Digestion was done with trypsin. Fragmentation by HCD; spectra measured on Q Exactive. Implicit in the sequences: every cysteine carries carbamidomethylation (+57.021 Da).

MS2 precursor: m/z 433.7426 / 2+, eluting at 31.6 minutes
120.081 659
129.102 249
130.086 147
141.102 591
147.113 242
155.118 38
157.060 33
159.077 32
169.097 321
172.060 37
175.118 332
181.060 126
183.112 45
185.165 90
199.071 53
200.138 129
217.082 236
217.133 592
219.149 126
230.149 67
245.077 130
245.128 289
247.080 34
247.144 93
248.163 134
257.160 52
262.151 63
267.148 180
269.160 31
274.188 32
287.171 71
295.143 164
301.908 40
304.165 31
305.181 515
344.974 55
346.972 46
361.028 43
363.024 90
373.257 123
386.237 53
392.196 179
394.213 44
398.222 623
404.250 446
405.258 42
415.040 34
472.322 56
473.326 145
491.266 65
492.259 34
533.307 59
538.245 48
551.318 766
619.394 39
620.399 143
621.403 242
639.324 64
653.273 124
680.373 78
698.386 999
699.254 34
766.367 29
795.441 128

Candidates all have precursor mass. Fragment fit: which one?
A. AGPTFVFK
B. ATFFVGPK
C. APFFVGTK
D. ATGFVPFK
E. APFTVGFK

Best fit: C
Counting the matched b and y ions gives 3 for A, 3 for B, 9 for C, 3 for D and 6 for E.

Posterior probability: 99%
Explained peaks: 120.081 -> immonium F, 129.102 -> y1-H2O, 130.086 -> y1-NH3, 141.102 -> a2, 147.113 -> y1, 159.077 -> internal GT, 169.097 -> b2, 217.133 -> internal PF-CO, 219.149 -> internal FV-CO, 230.149 -> y2-H2O, 245.128 -> internal PF, 247.144 -> internal FV, 248.163 -> y2, 267.148 -> internal FF-CO, 287.171 -> y3-H2O, 295.143 -> internal FF, 304.165 -> internal FVG, 305.181 -> y3, 386.237 -> y4-H2O, 392.196 -> internal PFF, 394.213 -> internal FFV, 398.222 -> y7^2, 404.250 -> y4, 491.266 -> internal PFFV, 533.307 -> y5-H2O, 551.318 -> y5, 680.373 -> y6-H2O, 698.386 -> y6, 795.441 -> y7